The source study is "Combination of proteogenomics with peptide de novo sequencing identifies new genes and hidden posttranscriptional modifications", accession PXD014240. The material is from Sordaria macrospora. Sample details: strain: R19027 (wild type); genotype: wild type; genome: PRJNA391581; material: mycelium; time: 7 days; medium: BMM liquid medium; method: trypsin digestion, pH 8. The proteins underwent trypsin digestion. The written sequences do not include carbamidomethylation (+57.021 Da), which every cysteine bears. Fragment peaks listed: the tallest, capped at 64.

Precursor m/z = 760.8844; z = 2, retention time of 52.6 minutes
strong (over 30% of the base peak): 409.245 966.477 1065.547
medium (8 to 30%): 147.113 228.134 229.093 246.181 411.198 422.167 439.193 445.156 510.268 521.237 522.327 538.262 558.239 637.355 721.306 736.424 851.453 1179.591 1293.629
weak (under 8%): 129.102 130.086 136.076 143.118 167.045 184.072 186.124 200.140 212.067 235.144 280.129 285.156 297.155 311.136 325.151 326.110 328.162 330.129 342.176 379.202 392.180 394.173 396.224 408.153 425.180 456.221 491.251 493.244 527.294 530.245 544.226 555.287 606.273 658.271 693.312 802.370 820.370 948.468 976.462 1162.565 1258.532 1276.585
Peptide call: GGINNVDDVDIYVK
Confidence: high
Calculated mass: 1519.7518 Da
Error: +1.6 ppm
Bonds covered: 11 of 13
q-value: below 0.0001
Protein: W2 domain-containing protein (SMACR_06459, A0A8S8ZMJ6)
Protein positions: 279-292
Taxon: Sordaria macrospora
Observed mass: 1519.754 Da
Order not shown by the fragments: G1-I3
Identified fragments: 129.10: y1-H2O, 130.09: y1-NH3, 136.08: immonium Y, 147.11: y1, 200.14: a3, 228.13: b3, 229.09: internal NN, 246.18: y2, 285.16: internal GIN, 325.15: b4-NH3, 328.16: internal NNV, 330.13: internal VDD, 342.18: b4, 392.18: internal DIY, 409.25: y3, 439.19: b5-NH3, 445.16: internal DDVD, 456.22: b5, 491.25: internal VDIY, 522.33: y4, 527.29: a6, 538.26: b6-NH3, 555.29: b6, 637.36: y5, 736.42: y6, 851.45: y7, 948.47: y8-H2O, 966.48: y8, 1065.55: y9, 1162.57: y10-NH3, 1179.59: y10, 1293.63: y11